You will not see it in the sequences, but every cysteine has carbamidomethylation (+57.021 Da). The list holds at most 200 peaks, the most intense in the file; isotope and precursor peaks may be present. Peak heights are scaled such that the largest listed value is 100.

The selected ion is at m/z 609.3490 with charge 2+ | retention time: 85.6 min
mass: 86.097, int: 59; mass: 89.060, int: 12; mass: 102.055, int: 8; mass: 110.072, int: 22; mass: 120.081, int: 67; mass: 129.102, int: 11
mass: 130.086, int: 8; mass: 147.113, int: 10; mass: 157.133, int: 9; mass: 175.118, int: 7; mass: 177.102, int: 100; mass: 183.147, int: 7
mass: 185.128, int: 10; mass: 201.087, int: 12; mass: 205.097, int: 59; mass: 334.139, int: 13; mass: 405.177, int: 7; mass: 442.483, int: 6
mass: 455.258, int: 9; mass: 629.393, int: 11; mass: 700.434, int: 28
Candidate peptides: {"GFEALAAGAALVK": 0.99}
PTMs: none | Chemical formula: C56H92N14O16 | Calculated mass: 1216.6816 Da | Mass error: +1.5 ppm | Explained intensity: 87% | Neutral mass: 1216.683 Da
Peak identities: immonium L/I 86.097; immonium E 102.055; immonium F 120.081; y1-H2O 129.102; y1-NH3 130.086; y1 147.113; internal-AL-CO 157.133; a2 177.102; internal-AL 185.128; internal-EA 201.087; b2 205.097; b3 334.139; b4 405.177; y7 629.393; y8 700.434

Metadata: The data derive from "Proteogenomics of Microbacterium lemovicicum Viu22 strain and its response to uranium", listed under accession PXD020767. The sample was sourced from Microbacterium sp. LEw-1055. Protein digestion was performed with trypsin. Instrument used: Q Exactive HF.